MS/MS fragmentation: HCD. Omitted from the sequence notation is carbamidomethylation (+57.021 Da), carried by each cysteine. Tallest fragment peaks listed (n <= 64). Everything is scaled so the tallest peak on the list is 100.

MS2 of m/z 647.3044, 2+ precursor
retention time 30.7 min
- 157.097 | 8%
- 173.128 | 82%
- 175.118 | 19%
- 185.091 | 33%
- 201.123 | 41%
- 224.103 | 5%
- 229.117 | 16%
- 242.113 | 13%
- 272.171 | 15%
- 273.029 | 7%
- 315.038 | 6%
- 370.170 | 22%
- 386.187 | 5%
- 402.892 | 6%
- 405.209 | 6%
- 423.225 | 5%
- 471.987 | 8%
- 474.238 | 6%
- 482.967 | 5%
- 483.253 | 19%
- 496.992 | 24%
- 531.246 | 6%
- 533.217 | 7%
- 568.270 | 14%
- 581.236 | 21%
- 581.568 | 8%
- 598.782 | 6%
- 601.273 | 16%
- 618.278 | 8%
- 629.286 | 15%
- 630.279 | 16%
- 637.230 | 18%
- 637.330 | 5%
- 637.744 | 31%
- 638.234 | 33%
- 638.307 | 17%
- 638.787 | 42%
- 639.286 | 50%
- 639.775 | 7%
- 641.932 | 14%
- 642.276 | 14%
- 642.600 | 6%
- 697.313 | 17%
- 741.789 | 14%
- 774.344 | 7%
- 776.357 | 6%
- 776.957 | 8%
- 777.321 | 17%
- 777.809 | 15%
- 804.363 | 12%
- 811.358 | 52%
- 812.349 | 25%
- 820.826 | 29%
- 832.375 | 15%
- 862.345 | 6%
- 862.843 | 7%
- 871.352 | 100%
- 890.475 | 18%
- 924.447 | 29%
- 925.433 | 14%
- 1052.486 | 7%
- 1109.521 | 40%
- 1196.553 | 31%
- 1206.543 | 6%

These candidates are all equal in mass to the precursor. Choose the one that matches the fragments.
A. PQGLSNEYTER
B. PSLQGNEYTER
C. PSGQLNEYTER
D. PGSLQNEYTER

Which one? C, PSGQLNEYTER. Matched fragment ions of the b and y series: 8 for A, 10 for B, 14 for C and 10 for D.

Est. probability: 0.99
What each peak is: 157.097 a2, 175.118 y1, 185.091 b2, 224.103 b3-H2O, 242.113 b3, 370.170 b4, 405.209 y3, 483.253 b5, 568.270 y4, 598.782 y10^2, 638.307 prec-H2O^2, 638.787 prec-NH3^2, 639.286 prec-NH3^2 13C, 697.313 y5, 811.358 y6, 924.447 y7, 1052.486 y8, 1109.521 y9, 1196.553 y10